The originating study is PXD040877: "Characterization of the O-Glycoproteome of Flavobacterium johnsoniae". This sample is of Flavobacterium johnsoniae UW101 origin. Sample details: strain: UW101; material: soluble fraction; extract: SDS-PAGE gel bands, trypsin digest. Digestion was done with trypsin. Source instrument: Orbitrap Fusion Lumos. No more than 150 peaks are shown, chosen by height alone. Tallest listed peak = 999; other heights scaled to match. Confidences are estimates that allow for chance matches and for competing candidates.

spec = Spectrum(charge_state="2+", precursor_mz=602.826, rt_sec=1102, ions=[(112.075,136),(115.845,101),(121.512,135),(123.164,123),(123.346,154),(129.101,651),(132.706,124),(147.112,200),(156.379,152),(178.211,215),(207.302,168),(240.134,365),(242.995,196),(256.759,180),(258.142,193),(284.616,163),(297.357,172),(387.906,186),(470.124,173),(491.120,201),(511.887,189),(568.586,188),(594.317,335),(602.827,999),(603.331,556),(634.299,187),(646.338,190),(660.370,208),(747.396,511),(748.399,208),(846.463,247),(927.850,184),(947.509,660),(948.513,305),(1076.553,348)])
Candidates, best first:
  KETVSTIGNQK [99%]
Formula: C50H89N15O19
Intensity explained: 64%
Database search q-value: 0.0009
Protein match: Beta-lactamase domain protein (Fjoh_4881, A5FA92)
Species: Flavobacterium johnsoniae
Termini: one end was not made by the enzyme
Residues whose order the peaks leave open: I7-Q10
Peaks accounted for: 602.827 precursor++ | 947.509 y9 | 129.101 y1-H2O | 603.331 precursor++ iso1 | 747.396 y7 | 240.134 b2-H2O | 1076.553 y10 | 594.317 precursor-NH3++ | 948.513 y9 iso1 | 846.463 y8 | 660.370 y6 | 748.399 y7 iso1 | 147.112 y1 | 258.142 b2 | 646.338 b6